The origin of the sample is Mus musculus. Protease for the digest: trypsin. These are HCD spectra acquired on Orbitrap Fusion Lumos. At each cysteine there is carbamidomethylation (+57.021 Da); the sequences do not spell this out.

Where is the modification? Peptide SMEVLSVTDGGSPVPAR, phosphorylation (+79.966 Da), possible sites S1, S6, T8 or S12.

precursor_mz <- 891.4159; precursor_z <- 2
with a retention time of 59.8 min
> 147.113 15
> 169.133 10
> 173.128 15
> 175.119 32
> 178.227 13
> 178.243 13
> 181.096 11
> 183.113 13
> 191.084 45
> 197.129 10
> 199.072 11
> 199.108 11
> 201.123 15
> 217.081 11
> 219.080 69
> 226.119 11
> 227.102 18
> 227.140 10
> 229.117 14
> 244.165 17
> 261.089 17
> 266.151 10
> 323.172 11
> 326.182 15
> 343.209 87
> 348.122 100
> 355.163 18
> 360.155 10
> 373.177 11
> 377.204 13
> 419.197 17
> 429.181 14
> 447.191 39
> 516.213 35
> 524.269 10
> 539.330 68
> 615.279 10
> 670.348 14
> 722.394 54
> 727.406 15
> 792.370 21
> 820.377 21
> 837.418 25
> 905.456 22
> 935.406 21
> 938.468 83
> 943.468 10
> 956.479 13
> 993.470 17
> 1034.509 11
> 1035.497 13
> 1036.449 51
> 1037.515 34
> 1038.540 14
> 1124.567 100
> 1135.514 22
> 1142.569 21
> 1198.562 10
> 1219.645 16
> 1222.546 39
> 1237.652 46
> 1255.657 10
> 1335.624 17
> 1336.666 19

The modification is located at S12, i.e. SMEVLSVTDGGS(+79.97)PVPAR. Take y8 at 820.377 and y9 at 935.406: this evidence fits S12 and not T8. Ion(s) y9 at 935.406, y10 at 1036.449 and y11 at 1135.514: match for S12, no match for S6. With the modification on S12 there is a fit to b2 at 219.080, b3 at 348.122 and y10 at 1036.449; with it on S1 there is not.

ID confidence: 0.99
Explained peaks: y1 at 175.12 | y3 at 343.21 | y5 at 539.33 | y8 at 820.38 | y9 at 935.41 | y10 at 1036.45 | y11 at 1135.51 | y12 at 1222.55 | y13 at 1335.62 | b2 at 219.08 | b3 at 348.12 | b4 at 447.19 | y3-NH3 at 326.18 | y8-H3PO4 at 722.39 | y9-H3PO4 at 837.42 | y10-H3PO4 at 938.47 | y12-H3PO4 at 1124.57 | y13-H3PO4 at 1237.65 | b4-H2O at 429.18 | a2 at 191.08 | a4 at 419.20 | internal PV-CO at 169.13 | internal LS-CO at 173.13 | internal LS-H2O at 183.11 | internal PV at 197.13 | internal TD-H2O at 199.07 | internal LS at 201.12 | internal TD at 217.08 | internal EV at 229.12 | internal ME at 261.09